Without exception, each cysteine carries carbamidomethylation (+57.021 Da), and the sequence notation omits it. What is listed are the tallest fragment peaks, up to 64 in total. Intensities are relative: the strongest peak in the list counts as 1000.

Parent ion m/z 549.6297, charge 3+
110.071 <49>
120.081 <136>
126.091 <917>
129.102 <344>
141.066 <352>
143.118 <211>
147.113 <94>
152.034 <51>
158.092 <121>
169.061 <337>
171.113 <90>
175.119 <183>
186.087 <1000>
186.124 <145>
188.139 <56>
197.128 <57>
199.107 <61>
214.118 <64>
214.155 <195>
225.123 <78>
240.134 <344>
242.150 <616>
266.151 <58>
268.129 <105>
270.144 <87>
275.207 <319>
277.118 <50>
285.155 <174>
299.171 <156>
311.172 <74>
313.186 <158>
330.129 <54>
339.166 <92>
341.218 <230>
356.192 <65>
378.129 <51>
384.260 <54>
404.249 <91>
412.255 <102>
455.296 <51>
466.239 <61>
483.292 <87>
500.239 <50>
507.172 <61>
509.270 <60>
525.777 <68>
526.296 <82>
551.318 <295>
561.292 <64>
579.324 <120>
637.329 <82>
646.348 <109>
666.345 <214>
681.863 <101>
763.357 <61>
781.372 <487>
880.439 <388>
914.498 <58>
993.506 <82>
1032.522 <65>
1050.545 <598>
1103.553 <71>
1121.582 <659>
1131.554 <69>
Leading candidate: ANVAK(ac)AGLVDDFEKK
Probability correct: 99%
Chemical formula: C73H119N19O24
Theoretical neutral mass: 1645.8675 Da
Intensity explained: 82%
Organism: Homo sapiens
Measured neutral mass: 1645.867 Da
Identified fragments:
186.09  b2
126.09  K(ac)-17 immonium
1121.58  y10
242.15  internal AK(ac)
1050.55  y9
781.37  y6
880.44  y7
129.10  y1-18
169.06  b2-17
275.21  y2
551.32  y4
341.22  internal VAK(ac)
666.35  y5
143.12  K(ac) immonium
214.16  internal AK(ac)-28
285.16  b3
313.19  internal AK(ac)A
299.17  b6^2+
186.12  internal NV-28
120.08  F immonium
158.09  a2
579.32  b6-18
646.35  y11^2+
268.13  b3-17
412.26  internal VAK(ac)A
681.86  y12^2+
147.11  y1
339.17  b4-17
404.25  y3
171.11  internal VA
526.30  b5
637.33  b7-17
525.78  y9^2+
356.19  b4
214.12  internal NV
561.29  y10^2+
507.17  internal DDFE
763.36  y6-18
509.27  b5-17
330.13  internal VDD
378.13  internal DDF
277.12  internal FE

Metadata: The sample was sourced from Homo sapiens. Sample details: clinical group: histologically normal; time: adult; material: spinal cord; extract: basic reversed-phase peptide fractionation; method: basic reversed-phase fractionation, LTQ Orbitrap Elite; fraction: 02. The protein sample was treated with trypsin for digestion. Fragmentation method: HCD.